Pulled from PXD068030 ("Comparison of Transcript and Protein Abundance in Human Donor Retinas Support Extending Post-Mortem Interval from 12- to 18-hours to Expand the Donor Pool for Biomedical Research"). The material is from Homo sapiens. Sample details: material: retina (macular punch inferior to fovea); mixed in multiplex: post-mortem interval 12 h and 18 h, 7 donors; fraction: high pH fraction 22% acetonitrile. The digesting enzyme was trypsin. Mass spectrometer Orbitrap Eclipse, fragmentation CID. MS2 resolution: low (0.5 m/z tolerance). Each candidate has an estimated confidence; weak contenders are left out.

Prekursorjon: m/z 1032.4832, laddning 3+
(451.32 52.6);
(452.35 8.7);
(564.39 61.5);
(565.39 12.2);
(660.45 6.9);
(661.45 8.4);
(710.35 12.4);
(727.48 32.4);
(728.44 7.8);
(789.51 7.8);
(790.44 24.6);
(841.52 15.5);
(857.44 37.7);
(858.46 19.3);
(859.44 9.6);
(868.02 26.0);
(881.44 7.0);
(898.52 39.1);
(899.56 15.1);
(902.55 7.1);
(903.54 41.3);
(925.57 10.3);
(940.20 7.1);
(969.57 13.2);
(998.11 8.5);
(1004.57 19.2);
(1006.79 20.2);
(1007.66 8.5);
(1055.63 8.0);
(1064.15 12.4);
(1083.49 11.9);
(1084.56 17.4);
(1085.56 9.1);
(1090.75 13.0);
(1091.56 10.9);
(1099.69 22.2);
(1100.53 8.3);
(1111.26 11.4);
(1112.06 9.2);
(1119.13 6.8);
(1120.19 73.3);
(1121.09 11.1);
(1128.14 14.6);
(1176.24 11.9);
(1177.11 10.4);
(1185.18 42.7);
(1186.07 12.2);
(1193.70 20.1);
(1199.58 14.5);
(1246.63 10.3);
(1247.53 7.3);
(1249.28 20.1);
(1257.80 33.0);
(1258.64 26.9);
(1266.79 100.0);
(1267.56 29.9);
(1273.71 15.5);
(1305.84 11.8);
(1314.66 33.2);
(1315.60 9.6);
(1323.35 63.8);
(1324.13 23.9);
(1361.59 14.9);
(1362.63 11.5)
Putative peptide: VHLSIC[+57.0215]FPEYDGNNSYDDAGNYIK[+304.2071], 99%
Modified residues: carbamidomethylation on C6 and a TMTpro tag on K24 | Formula: C131[13C]7H200N32[15N]2O45S | Matched intensity: 65% | Source protein: Guanine nucleotide-binding protein G(t) subunit alpha-2 (GNAT2, P19087) | Location: 281-304 | Protein's organism: Homo sapiens | Order not shown by the fragments: V1-I5, P8-E9, G12-Y16
Annotated peaks: y1 451.32, y1 isotope 452.35, y2 564.39, y2 isotope 565.39, b6 710.35, y3 727.48, y3 isotope 728.44, y4 841.52, b7 857.44, b7 isotope 858.46, y13++ 868.02, y5-NH3 881.44, y5 898.52, y5 isotope 899.56, y14++ 925.57, y6 969.57, b17++ or y15++ 1006.79, b18++ 1064.15, b9 1083.49, y7 1084.56, y7 isotope 1085.56, b19++ 1099.69, b20-H2O++ 1119.13, y17++ 1120.19, b20++ 1128.14, b21++ 1185.18, y18++ 1193.70, y8 1199.58, b10 1246.63, b10 isotope 1247.53, b22++ 1266.79, y19++ 1273.71, b23++ 1323.35, b11 1361.59